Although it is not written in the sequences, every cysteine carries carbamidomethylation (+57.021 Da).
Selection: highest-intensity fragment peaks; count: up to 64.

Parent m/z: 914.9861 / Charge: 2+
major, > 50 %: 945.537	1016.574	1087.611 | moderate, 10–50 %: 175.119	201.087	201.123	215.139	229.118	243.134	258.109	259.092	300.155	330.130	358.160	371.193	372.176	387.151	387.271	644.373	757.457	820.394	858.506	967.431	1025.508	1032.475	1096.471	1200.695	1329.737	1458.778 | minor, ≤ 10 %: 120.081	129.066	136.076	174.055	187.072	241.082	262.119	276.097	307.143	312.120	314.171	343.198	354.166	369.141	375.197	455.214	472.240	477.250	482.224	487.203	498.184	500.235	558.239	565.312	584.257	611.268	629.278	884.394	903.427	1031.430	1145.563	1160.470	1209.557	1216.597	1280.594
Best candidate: LEGAEELAASTLGAELVR
Match probability: 99%
Mods: none
Formula: C78H133N21O29
Calculated monoisotopic mass: 1827.9578 Da
Precursor mass error: -0.1 ppm
Protein match: SFRICE_006854 (LOC118279440, A0A2H1W627)
Precursor neutral mass: 1827.958 Da
Residues the ladder does not order: L1-E2, G13-E15, L16-V17
Fragment annotation:
y(1): 175.119
y(3): 387.271
y(6): 644.373
y(7): 757.457
y(8): 858.506
y(9): 945.537
y(10): 1016.574
y(11): 1087.611
y(12): 1200.695
y(13): 1329.737
y(14): 1458.778
b(2): 243.134
b(3): 300.155
b(4): 371.193
b(5): 500.235
b(6): 629.278
b(5)-H2O: 482.224
b(6)-H2O: 611.268
a(2): 215.139
a(4): 343.198
a(5): 472.240
internal-GA: 129.066
internal-EG: 187.072
internal-AE: 201.087
internal-EE-H2O: 241.082
internal-EGA: 258.109
internal-EE: 259.092
internal-AEE-H2O: 312.120
internal-ELA: 314.171
internal-AEE: 330.130
internal-EEL-H2O: 354.166
internal-EEL: 372.176
internal-EGAE: 387.151

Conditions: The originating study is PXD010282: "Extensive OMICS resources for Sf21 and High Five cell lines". Species in the dataset: Spodoptera frugiperda and Trichoplusia ni. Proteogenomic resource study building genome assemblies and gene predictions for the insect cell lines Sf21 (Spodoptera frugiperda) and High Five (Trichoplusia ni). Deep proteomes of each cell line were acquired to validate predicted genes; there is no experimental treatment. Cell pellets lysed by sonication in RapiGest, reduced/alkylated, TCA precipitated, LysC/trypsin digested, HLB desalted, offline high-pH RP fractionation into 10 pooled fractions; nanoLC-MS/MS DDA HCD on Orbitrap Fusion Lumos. Sample conditions: strain: Sf21; material: cells; extract: tryptic peptides, high pH reversed-phase prefractionated; method: MaxQuant Andromeda peak list, HCD FTMS. Digest: trypsin. Charge deconvolution was applied to those fragments whose charge was readable.